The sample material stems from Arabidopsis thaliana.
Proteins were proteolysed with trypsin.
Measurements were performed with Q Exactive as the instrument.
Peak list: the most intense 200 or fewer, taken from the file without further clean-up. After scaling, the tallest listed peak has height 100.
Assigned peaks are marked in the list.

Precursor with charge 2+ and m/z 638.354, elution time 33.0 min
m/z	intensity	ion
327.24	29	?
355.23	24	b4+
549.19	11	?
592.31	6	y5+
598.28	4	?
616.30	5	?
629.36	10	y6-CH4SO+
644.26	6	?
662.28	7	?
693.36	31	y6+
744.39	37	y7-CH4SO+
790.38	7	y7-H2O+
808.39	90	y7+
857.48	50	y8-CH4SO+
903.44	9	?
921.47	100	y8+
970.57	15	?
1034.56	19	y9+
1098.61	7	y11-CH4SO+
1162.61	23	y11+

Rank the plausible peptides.
LGALLDTM(ox)NALK
Reliability: almost certain, 99%
Alternatives: none in contention